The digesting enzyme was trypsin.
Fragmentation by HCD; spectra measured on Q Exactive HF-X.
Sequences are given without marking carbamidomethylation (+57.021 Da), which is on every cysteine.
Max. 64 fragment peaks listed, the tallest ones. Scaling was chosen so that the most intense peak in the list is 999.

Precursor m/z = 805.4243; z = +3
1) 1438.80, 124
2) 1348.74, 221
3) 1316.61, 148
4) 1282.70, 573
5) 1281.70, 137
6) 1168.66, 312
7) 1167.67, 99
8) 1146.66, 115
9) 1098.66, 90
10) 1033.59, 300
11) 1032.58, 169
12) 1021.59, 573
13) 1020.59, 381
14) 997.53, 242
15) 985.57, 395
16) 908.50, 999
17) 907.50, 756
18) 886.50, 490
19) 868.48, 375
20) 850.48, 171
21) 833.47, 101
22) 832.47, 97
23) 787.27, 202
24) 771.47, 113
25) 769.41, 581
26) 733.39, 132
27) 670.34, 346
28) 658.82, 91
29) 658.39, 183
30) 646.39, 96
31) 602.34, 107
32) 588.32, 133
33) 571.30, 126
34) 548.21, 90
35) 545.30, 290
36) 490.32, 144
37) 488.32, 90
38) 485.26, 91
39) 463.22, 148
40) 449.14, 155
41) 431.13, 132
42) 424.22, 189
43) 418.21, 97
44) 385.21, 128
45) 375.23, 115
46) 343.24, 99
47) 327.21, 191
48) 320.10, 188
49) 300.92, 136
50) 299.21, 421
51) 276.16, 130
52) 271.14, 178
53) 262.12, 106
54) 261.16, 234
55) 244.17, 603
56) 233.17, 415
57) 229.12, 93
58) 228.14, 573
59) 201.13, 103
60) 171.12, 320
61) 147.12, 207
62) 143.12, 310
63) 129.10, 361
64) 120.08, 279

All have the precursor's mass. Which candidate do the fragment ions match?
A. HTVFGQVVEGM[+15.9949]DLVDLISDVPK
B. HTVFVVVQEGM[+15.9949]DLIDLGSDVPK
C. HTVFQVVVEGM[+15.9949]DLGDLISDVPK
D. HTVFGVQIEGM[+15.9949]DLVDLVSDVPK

HTVFGQVVEGM[+15.9949]DLVDLISDVPK, candidate A. Count the b and y ions that match: 16 for A, 5 for B, 8 for C and 7 for D.

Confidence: 99%
What each peak is: 244.17 (y2); 769.41 (b7); 886.50 (y8); 985.57 (y9); 868.48 (b8); 129.10 (y1-H2O); 670.34 (b6); 545.30 (y5); 120.08 (imm(F)); 997.53 (b9); 147.12 (y1); 320.10 (internal GM[+15.9949]D); 658.39 (y6); 850.48 (b8-H2O); 449.14 (internal EGM[+15.9949]D); 1316.61 (b12); 385.21 (b7++); 771.47 (y7); 343.24 (y3); 658.82 (b12++); 485.26 (b4); 1098.66 (y10)
Likely co-fragmented peptide: AVGVNFIGGFSALVEK/2 at m/z 804.46, with 171.12 (b2); 228.14 (b3); 276.16 (y2); 327.21 (b4); 375.23 (y3); 588.32 (b6); 646.39 (y6); 907.50 (y9); 1020.59 (y10); 1281.70 (y12)